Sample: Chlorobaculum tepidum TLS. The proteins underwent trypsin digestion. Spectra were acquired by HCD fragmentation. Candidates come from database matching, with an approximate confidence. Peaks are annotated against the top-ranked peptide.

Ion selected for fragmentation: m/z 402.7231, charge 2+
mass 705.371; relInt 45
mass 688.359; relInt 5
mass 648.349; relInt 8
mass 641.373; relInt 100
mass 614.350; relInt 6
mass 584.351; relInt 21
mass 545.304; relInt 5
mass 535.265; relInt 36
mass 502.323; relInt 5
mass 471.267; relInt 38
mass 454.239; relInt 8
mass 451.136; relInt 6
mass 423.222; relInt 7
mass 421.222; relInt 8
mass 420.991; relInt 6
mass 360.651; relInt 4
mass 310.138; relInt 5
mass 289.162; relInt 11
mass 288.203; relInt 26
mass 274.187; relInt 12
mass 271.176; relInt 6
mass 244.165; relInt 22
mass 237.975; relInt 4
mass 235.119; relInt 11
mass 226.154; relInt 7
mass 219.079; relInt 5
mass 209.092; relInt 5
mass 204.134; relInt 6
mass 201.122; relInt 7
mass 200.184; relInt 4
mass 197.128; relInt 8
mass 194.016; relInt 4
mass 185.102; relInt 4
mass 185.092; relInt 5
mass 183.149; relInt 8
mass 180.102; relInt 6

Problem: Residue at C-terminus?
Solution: R (arginine).

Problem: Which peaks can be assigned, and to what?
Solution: 274.187 -> y2 +VR; 421.222 -> y3 +M(ox); 535.265 -> y4 +N; 648.349 -> y5 +L; 705.371 -> y6 +G; 471.267 -> y4-CH4SO; 584.351 -> y5-CH4SO; 641.373 -> y6-CH4SO

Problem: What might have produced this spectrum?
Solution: VGLNM(ox)VR (confidence 0.99)